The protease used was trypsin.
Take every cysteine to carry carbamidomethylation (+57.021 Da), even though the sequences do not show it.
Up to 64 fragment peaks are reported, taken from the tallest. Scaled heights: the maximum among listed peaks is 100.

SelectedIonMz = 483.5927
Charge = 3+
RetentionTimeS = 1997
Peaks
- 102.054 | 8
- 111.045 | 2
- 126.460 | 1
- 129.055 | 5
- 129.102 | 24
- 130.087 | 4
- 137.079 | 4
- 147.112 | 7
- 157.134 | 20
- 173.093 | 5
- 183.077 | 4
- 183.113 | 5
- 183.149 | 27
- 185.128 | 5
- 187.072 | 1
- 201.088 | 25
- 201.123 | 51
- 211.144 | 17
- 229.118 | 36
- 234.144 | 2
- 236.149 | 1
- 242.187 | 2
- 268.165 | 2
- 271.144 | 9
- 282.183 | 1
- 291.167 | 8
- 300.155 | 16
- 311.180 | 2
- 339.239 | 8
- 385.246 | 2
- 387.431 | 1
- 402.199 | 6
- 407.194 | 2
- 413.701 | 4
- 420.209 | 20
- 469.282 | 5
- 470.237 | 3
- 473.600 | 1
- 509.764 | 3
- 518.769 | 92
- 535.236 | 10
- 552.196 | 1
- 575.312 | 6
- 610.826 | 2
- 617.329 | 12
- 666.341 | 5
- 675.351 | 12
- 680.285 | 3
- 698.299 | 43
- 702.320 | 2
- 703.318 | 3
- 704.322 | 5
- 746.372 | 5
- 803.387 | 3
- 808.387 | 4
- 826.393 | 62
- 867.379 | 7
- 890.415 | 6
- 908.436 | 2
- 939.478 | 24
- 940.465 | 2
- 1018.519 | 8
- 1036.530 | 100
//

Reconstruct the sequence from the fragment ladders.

At charge 3+, a precursor m/z of 483.5927 gives a neutral mass of 1447.756 Da.

y ladder from the C-terminus, baseline water + proton = 19.018:
y1 147.112: +128.094 = K
y2 234.144: +87.032 = S
y3 291.167: +57.023 = G
y4 420.209: +129.042 = E
y5 535.236: +115.027 = D
y6 698.299: +163.063 = Y
y7 826.393: +128.094 = K
y8 939.478: +113.085 = L/I
y9 1036.530: +97.052 = P
From the last y ion to the intact peptide (MH+): 412.23 = a gap, not read here

b ladder, starting at 1.007 for a proton, read from the N-terminus:
b2 229.118: +228.111 = maybe D + L/I, or E + V, or M + P; order not shown
b3 300.155: +71.037 = A

From b 300.155, y 1036.530 and the neutral mass: 113.09 = L/I

What the steps support is (228.111 Da)ALPLKYDEGSK; they leave the rest open. Leu and Ile weigh the same, so both are written L.

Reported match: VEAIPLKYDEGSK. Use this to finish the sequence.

The gap of 228.111 is VE, calculated 228.111.
Calculated mass 1447.756 Da; observed 1447.756 Da.

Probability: 0.99
What each peak is:
mz,ion
102.054,E immonium
129.102,y1-H2O
130.087,y1-NH3
137.079,y3-H2O 2+
147.112,y1
157.134,internal AI-CO
173.093,internal EA-CO
183.077,internal EA-H2O
183.149,internal IP-CO
185.128,internal AI
187.072,internal EG
201.088,internal EA
201.123,a2
211.144,internal IP
229.118,b2
234.144,y2
242.187,internal LK
282.183,internal AIP
291.167,y3
300.155,b3
339.239,internal PLK
402.199,y4-H2O
407.194,internal KYD
413.701,y7 2+
420.209,y4
470.237,y8 2+
509.764,y9-H2O 2+
518.769,y9 2+
535.236,y5
575.312,y10 2+
610.826,y11 2+
617.329,internal PLKYD
666.341,y12-H2O 2+
675.351,y12 2+
680.285,y6-H2O
698.299,y6
746.372,internal PLKYDE
808.387,y7-H2O
826.393,y7
939.478,y8
1018.519,y9-H2O
1036.530,y9